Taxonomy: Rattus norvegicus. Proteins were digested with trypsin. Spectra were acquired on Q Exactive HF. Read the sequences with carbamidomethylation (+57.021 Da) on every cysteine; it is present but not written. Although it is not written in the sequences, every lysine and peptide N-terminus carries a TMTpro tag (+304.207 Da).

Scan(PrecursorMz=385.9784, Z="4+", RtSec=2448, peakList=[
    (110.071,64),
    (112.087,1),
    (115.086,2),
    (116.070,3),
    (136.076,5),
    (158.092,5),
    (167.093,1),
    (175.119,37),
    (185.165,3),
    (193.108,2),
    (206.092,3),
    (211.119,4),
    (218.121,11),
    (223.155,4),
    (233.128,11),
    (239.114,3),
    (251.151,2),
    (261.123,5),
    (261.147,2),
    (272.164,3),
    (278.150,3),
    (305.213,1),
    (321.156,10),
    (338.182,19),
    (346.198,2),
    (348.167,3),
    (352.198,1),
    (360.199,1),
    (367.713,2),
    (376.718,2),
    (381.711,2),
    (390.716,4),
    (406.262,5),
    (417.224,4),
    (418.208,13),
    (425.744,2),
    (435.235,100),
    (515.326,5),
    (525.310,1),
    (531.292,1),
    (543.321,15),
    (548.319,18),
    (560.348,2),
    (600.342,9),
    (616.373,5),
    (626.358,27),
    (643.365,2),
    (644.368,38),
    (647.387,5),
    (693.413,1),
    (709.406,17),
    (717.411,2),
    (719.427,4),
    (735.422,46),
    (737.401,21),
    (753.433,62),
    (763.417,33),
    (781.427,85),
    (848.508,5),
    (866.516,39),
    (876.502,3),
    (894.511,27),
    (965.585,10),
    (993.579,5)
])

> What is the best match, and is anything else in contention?
THTHIVIPYR
Confidence in the match: very strong, 99%

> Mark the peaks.
110.071 [immonium H] | 112.087 [immonium R-NH3] | 136.076 [immonium Y] | 158.092 [y_1-NH3] | 175.119 [y_1] | 211.119 [internal-HT-CO] | 218.121 [y_3++] | 223.155 [internal-HI-CO] | 233.128 [internal-PY-CO] | 239.114 [internal-HT] | 251.151 [internal-HI] | 261.123 [internal-PY] | 261.147 [b_4+++] | 272.164 [b_2++] | 305.213 [whole tag] | 321.156 [y_2-NH3] | 338.182 [y_2] | 352.198 [internal-THI] | 406.262 [b_1] | 417.224 [y_3-H2O] | 418.208 [y_3-NH3] | 435.235 [y_3] | 515.326 [a_2] | 525.310 [b_2-H2O] | 531.292 [y_4-NH3] | 543.321 [b_2] | 548.319 [y_4] | 616.373 [a_3] | 626.358 [b_3-H2O] | 644.368 [b_3] | 647.387 [y_5] | 753.433 [a_4] | 763.417 [b_4-H2O] | 781.427 [b_4] | 866.516 [a_5] | 876.502 [b_5-H2O] | 894.511 [b_5] | 965.585 [a_6] | 993.579 [b_6]

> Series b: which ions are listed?
b1, b2, b3, b4, b5 and b6.

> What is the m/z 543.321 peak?
The peak at m/z 543.321 belongs to b_2, i.e. the first 2 residues (TH), charge 1+.